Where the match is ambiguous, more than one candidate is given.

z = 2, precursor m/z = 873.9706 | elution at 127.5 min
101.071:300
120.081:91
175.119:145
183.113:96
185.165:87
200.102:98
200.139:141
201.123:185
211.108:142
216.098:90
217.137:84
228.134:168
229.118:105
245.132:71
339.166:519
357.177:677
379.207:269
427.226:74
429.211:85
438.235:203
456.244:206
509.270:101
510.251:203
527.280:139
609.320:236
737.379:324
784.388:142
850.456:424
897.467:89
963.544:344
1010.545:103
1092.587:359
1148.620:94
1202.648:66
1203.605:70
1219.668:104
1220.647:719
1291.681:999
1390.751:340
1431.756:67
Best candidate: EVQVAQEILQVMGFR
P(correct): 90%
Runners-up: -
Formula: C77H127N21O23S
Calculated mass: 1745.9134 Da
Intensity explained: 91%
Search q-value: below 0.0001
Residues whose order the peaks leave open: E1-V2, G13-F14
Ions assigned: imm(Q) at 101.071; imm(F) at 120.081; y(1) at 175.119; internal AQ at 200.102; internal VQ-CO at 200.139; a(2) at 201.123; b(2)-H2O at 211.108; internal VQ at 228.134; b(2) at 229.118; b(3)-H2O at 339.166; b(3) at 357.177; y(3) at 379.207; b(4)-H2O at 438.235; b(4) at 456.244; b(5)-H2O at 509.270; y(4) at 510.251; b(5) at 527.280; y(5) at 609.320; y(6) at 737.379; b(7) at 784.388; y(7) at 850.456; b(8) at 897.467; y(8) at 963.544; b(9) at 1010.545; y(9) at 1092.587; y(10)-H2O at 1202.648; y(10)-NH3 at 1203.605; b(11)-H2O at 1219.668; y(10) at 1220.647; y(11) at 1291.681; y(12) at 1390.751

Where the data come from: The protein sample was treated with trypsin for digestion. The spectra come from Orbitrap Exploris 480, and fragmentation was by HCD.